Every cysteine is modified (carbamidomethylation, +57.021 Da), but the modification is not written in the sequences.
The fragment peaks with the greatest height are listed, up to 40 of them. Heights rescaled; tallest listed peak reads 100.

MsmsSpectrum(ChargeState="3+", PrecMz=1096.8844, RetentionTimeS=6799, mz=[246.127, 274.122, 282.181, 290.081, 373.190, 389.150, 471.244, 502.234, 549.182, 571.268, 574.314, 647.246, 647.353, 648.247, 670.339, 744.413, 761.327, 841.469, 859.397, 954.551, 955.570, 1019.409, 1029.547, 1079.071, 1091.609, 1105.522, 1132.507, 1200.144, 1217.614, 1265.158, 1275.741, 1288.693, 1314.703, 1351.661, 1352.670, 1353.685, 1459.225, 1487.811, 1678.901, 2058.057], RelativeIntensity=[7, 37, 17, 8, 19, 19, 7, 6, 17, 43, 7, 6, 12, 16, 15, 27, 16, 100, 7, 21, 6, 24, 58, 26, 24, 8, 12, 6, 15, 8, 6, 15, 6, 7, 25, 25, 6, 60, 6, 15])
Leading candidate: ICVCEVEEIVPTGSLDPDAIHLPGIYVHR
Certainty: 0.99
Modifications: only the fixed ones
Elemental formula: C145H230N38O45S2
Monoisotopic mass: 3287.6319 Da
Source protein: 3-oxoacid CoA-transferase, A subunit (Pden_4683, A1BB50)
Species: Paracoccus denitrificans
Neutral mass: 3287.631 Da
Residues the ladder does not order: I1-C2, C4-V6, P11-D16, P17-D18, A19-I20, G24-I25, Y26-R29
Assignments:
m/z 574.314: y4
m/z 744.413: y6
m/z 841.469: y7
m/z 954.551: y8
m/z 1091.609: y9
m/z 1275.741: y11
m/z 1487.811: y13
m/z 2058.057: y19
m/z 1029.547: y19^2+
m/z 1079.071: y20^2+
m/z 1200.144: y22^2+
m/z 274.122: b2
m/z 373.190: b3
m/z 761.327: b6
m/z 1019.409: b8
m/z 1132.507: b9
m/z 246.127: a2
m/z 290.081: CE internal
m/z 389.150: VCE internal
m/z 471.244: VEEI internal
m/z 549.182: CVCE internal
m/z 571.268: PTGSLD internal
m/z 647.353: PDAIHL internal

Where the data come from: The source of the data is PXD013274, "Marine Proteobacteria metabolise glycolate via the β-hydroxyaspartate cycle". The sample was taken from Paracoccus denitrificans PD1222. Conditions of this sample: strain: PD1222; material: cells; time: mid-exponential phase; extract: SDS lysate, tryptic peptides (SP3). Protease for the digest: trypsin. Instrument: Q Exactive.